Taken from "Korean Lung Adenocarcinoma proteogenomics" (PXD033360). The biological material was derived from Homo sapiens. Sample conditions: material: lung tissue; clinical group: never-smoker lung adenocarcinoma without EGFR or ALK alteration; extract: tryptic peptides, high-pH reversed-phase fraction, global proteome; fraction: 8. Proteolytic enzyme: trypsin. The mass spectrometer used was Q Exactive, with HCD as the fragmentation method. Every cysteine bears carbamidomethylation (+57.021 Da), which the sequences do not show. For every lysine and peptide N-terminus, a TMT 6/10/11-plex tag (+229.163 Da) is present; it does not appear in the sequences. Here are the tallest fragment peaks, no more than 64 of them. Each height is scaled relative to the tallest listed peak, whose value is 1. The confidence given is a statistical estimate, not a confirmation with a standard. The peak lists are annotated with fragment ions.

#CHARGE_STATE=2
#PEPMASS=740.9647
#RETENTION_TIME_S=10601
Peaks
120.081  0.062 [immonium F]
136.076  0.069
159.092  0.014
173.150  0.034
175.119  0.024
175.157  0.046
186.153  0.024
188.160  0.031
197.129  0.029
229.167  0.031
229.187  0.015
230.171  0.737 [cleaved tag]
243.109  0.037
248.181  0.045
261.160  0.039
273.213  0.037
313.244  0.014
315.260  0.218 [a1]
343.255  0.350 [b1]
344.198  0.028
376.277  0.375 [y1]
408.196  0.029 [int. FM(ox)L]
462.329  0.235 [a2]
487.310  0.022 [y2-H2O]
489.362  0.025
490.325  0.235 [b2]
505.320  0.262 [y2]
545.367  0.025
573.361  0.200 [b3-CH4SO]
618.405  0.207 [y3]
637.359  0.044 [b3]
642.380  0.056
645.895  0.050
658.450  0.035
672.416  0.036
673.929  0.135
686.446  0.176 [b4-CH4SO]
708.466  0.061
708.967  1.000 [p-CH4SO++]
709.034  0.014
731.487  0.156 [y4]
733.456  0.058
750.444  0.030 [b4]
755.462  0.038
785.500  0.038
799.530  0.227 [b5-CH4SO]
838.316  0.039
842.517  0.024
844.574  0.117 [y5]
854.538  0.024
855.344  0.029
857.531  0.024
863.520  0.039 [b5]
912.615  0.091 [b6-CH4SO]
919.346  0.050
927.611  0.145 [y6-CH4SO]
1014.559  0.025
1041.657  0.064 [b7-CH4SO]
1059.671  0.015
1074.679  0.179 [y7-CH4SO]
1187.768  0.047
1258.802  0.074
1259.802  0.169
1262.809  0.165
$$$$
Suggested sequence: LFM(ox)LLLEK [confident, 99%]
Modified residues: oxidation on M3 | Molecular formula: C65[13C]8H123N11[15N]2O16S | Monoisotopic mass: 1479.9141 Da | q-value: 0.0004 | Protein match: DNA damage-binding protein 1 (DDB1, Q16531) | Location: 280-287 | Protein's organism: Homo sapiens | Observed mass: 1479.915 Da | Residues whose order the peaks leave open: none